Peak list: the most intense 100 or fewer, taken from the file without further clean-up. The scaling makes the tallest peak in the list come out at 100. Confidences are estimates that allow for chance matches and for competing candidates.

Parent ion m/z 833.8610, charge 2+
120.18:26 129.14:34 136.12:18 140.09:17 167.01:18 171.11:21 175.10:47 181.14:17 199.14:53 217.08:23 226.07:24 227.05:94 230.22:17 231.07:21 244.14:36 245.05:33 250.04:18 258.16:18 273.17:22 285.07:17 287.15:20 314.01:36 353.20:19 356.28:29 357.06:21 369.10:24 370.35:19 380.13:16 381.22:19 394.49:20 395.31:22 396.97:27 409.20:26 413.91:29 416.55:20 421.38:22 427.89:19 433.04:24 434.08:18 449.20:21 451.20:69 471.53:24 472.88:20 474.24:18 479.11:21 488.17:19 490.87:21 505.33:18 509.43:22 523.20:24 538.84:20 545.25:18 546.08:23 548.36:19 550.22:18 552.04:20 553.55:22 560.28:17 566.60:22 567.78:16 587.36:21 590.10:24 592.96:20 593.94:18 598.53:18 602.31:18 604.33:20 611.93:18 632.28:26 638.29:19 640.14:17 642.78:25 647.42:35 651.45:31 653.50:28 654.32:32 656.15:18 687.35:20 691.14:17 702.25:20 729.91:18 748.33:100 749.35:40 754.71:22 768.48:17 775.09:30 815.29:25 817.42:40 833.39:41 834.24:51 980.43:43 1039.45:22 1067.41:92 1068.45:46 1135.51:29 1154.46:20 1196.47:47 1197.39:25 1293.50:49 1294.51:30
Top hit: GAFPESYS[+79.9663]PTVFER, 98%
PTMs: phosphorylation on S8 | Mass error: -0.1 ppm | Matched intensity: 31% | Cleavages seen: 7 of 13 | Protein: Rho-related GTP-binding protein RhoD (Rhod, P97348) | Order not shown by the fragments: G1-A2, F3-P4, E5-S8, F12-E13
Fragment matches:
120.18: Imm-F
129.14: b2+
136.12: Imm-Y
175.10: y1+
258.16: b3-H2O+
287.15: y2-NH3+
451.20: y3+
474.24: a5+
550.22: y4+
647.42: y11-H3PO4++
651.45: y5+
748.33: y6+
749.35: y6+ isotope
817.42: y7-H3PO4+
980.43: y8-H3PO4+
1067.41: y9-H3PO4+
1068.45: y9-H3PO4+ isotope
1196.47: y10-H3PO4+
1197.39: y10-H3PO4+ isotope
1293.50: y11-H3PO4+
1294.51: y10+

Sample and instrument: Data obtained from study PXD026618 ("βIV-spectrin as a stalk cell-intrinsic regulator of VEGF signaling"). The specimen is from Mus musculus. Spectra from Orbitrap Fusion Lumos. Fragment masses are of low resolution, good to about 0.5 m/z.